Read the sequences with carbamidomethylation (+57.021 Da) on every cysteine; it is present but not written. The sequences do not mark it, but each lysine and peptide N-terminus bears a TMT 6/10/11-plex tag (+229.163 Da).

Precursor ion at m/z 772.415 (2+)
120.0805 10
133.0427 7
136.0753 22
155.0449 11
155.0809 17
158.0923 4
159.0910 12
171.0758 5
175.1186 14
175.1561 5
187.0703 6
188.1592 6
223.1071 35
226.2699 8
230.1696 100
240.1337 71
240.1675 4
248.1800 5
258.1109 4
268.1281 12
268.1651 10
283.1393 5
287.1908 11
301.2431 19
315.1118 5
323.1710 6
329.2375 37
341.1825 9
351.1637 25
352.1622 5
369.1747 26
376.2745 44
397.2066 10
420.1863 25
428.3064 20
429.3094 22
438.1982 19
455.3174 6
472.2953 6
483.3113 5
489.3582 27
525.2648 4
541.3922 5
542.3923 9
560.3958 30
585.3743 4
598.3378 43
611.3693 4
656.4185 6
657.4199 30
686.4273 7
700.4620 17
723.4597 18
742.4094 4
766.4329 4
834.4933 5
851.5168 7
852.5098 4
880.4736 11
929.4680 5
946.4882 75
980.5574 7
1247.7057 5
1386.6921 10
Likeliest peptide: GPVDPANWFGVR
Match confidence: 99%
Lower-ranked matches: none found
Modified residues: only the fixed ones; Molecular formula: C69[13C]4H107N18[15N]O18; Calculated mass: 1542.8146 Da; Intensity explained: 30%; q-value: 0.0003; Source protein: Piezo-type mechanosensitive ion channel component 1 (PIEZO1, Q92508); Position in protein: 909-920; Order not fixed by the main ion series: P2-V3, P5-A6, W8-V11
Marked peaks:
230.1696  intact tag
946.4882  y8
598.3378  b4
175.1186  y1
159.0910  immonium W
287.1908  b1
880.4736  b7
120.0805  immonium F
455.3174  a3
929.4680  y8-NH3
483.3113  b3
766.4329  b6
158.0923  y1-NH3

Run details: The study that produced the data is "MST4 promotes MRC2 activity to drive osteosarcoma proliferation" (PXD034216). organism=Homo sapiens. Experimental condition: strain: SaOS-2; material: osteosarcoma cells; tmt mix: MST4 overexpression and empty vector control, three replicates each. Digest: trypsin. Data were collected with HCD fragmentation on Orbitrap Fusion.